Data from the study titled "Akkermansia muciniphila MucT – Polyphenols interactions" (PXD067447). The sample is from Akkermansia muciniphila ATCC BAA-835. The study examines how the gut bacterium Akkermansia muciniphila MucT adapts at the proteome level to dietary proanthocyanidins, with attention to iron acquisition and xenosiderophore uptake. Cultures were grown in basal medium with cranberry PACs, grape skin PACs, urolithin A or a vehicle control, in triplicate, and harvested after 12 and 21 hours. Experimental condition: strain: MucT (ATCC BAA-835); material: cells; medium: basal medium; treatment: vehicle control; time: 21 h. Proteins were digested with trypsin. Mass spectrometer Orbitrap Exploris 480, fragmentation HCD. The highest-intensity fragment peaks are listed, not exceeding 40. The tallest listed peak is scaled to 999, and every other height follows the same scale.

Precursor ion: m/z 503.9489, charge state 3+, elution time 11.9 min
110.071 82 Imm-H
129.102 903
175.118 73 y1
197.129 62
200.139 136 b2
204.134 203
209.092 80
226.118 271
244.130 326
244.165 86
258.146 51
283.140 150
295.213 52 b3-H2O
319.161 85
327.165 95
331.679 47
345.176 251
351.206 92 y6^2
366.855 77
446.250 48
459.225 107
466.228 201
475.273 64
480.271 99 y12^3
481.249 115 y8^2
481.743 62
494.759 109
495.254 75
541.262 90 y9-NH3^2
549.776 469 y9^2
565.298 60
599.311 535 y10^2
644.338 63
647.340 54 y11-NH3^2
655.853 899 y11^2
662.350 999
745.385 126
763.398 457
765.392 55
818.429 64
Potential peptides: {"AKLVHMEERLGAR": "near certain"}
Modifications: none
Formula: C64H112N22O18S
Error: +0.2 ppm
Share of listed intensity explained: 34%
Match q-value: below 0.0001
Organism: Akkermansia muciniphila
Stretches of unproven order: M6-E7, E8-A12
Likely interfering peptide: DKTPVFDGK/2 at m/z 503.76, with 204.134 [y2] | 244.130 [b2] | 319.161 [y3] | 345.176 [b3] | 466.228 [y4] | 565.298 [y5] | 662.350 [y6] | 763.398 [y7]